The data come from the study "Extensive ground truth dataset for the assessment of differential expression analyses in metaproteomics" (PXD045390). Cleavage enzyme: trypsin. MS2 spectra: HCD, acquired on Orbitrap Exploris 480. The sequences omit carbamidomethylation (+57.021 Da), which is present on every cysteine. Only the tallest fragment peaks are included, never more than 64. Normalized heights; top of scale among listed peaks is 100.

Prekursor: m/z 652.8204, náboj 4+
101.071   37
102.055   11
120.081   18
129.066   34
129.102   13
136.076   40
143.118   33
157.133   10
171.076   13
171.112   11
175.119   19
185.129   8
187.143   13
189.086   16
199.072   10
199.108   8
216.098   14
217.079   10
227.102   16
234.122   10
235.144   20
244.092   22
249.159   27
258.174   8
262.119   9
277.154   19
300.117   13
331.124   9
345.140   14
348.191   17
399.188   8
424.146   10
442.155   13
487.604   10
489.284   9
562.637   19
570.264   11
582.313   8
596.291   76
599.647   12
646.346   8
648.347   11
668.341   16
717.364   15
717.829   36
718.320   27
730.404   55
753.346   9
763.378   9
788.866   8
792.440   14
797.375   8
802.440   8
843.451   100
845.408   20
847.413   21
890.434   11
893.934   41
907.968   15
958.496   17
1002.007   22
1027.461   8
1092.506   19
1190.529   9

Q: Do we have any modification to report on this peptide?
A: No, none.

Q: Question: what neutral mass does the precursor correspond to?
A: 2607.252 Da [(m/z − 1.00728) × 4].

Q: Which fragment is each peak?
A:
175.119,y1 +R
258.174,y4^2 +AIR
489.284,y8^2
582.313,y10^2 +AD
730.404,y13^2 +PAK
843.451,y15^2 +PE
562.637,y15^3
907.968,y16^2 +E
958.496,y17^2 +T
1002.007,y18^2 +S
668.341,y18^3
717.364,y19^3 +F
129.066,b2 +GA
244.092,b3 +D
345.140,b4 +T
442.155,b5-17
101.071,a2
216.098,a3
157.133,int. IA-28
171.076,int. ST-18
185.129,int. IA
189.086,int. ST
199.108,int. EP-28
227.102,int. EP
234.122,int. NF-28
262.119,int. NF
331.124,int. DTN
348.191,int. IAY
102.055,immonium E
120.081,immonium F
136.076,immonium Y

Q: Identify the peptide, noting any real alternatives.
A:
1. GADTNFSTEPEPAKADIAYDAIRR (0.99)

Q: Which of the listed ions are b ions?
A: b2, b3 and b4.

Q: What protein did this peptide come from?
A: GntR family transcriptional regulator (pRL100212, Q1M7U1, Rhizobium johnstonii), residues 12 to 35.

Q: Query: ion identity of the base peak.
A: The ion at m/z 843.451 is y15^2, corresponding to the last 15 residues (PEPAKADIAYDAIRR), charge 2+.

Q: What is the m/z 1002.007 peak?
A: The peak at m/z 1002.007 comes from y18^2, that is, the last 18 residues (STEPEPAKADIAYDAIRR), charge 2+.